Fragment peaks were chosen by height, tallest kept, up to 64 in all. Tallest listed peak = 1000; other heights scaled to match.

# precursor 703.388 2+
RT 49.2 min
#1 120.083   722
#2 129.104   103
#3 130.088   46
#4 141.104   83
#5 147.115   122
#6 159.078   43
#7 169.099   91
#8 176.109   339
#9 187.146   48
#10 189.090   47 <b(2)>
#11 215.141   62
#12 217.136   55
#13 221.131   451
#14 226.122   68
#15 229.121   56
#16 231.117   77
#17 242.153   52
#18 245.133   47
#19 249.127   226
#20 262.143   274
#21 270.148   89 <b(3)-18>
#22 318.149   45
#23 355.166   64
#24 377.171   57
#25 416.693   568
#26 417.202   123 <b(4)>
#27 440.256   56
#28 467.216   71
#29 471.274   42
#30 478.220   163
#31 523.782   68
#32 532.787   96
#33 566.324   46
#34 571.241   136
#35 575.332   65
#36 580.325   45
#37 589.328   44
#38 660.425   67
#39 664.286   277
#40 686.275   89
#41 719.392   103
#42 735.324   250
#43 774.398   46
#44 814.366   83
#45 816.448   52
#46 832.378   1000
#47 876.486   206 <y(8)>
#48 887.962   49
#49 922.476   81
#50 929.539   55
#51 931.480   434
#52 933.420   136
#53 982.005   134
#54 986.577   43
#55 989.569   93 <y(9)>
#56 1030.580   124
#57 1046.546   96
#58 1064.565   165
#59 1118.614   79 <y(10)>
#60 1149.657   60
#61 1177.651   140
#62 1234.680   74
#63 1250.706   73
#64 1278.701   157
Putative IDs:
#1 TSVEISEVTTLAR (0.90)
PTMs: none | Chemical formula: C59H104N16O23 | Calculated mass: 1404.7460 Da | Explained intensity: 7% | Bond coverage: 4 of 12 | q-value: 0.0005 | Protein: Phenylalanine--tRNA ligase beta subunit (pheT, A0AB35FXQ7) | Position in protein: 33-45 | Organism: Leuconostoc gelidum | Residues whose order the peaks leave open: T1-S2, S6-R13
Likely co-fragmented peptide: FTSNLRPFTLTPAGETDDK (3+), giving 147.12 [y(1)]; 249.13 [b(2)]; 262.14 [y(2)]; 377.17 [y(3)]; 478.22 [y(4)]; 664.29 [y(6)]; 719.39 [b(6)]; 735.32 [y(7)]; 816.45 [b(7)]; 832.38 [y(8)]; 933.42 [y(9)]; 1064.57 [b(9)]; 1177.65 [b(10)]; 1278.70 [b(11)]

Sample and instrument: enzyme=trypsin. The peptide ions were fragmented by HCD; the mass spectrometer was Q Exactive HF-X.